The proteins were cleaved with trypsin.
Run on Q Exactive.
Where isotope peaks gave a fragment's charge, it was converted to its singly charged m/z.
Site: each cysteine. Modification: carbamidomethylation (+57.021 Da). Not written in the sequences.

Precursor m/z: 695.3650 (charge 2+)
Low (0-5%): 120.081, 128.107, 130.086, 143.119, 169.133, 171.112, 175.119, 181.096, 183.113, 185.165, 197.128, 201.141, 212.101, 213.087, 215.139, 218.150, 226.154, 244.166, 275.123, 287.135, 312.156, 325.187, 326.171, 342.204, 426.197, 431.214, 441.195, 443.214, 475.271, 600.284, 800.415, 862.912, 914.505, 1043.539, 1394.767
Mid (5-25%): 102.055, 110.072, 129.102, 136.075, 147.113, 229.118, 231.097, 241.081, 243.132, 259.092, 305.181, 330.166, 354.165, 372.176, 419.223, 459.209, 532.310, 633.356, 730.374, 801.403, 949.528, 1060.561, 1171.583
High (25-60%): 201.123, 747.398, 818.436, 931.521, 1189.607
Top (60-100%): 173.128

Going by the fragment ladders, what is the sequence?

Neutral mass 1388.715 Da (precursor m/z 695.3650, 2+).

y ladder, starting at 19.018 for water plus a proton, read from the C-terminus:
y1 147.113: +128.095 = K
y2 218.150: +71.037 = A
y3 305.181: +87.031 = S
y4 419.223: +114.042 = N
y5 532.310: +113.087 = L/I
y6 633.356: +101.046 = T
y7 747.398: +114.042 = N
y8 818.436: +71.038 = A
y9 931.521: +113.085 = L/I
y10 1060.561: +129.040 = E
y11 1189.607: +129.046 = E
Difference between MH+ and the last y ion: 200.12 = a gap that fits L/I + S, or T + V (order open)

Reading from the N-terminal end, the b series starts at a proton (1.007):
b2 201.123: +200.116 = a gap that fits L/I + S, or T + V (order open)
b3 330.166: +129.043 = E
b4 459.209: +129.043 = E

What the steps support is [200.116 Da]EELANTLNSAK; they leave the rest open. Each L may be isoleucine.

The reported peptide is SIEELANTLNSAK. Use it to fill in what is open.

- SI: calculated 200.116, observed 200.116
The peptide's calculated mass is 1388.715 Da.

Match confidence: near certain
Peaks accounted for: y1+ at 147.11, y2+ at 218.15, y3+ at 305.18, y4+ at 419.22, y5+ at 532.31, y6+ at 633.36, y7+ at 747.40, y8+ at 818.44, y9+ at 931.52, y10+ at 1060.56, y11+ at 1189.61, b2+ at 201.12, b3+ at 330.17, b4+ at 459.21, y1-H2O+ at 129.10, y1-NH3+ at 130.09, y7-NH3+ at 730.37, y8-NH3+ at 801.40, y10-NH3+ at 1043.54, y11-H2O+ at 1171.58, b2-H2O+ at 183.11, b3-H2O+ at 312.16, b4-H2O+ at 441.20, a2+ at 173.13, a4+ at 431.21, internal TL-H2O at 197.13, internal TL at 215.14, internal EE-CO at 231.10, internal EE-H2O at 241.08, internal IE at 243.13, internal EE at 259.09, internal ANT at 287.14, internal IEE-H2O at 354.17, internal IEE at 372.18, internal EELA at 443.21, imm(E) at 102.06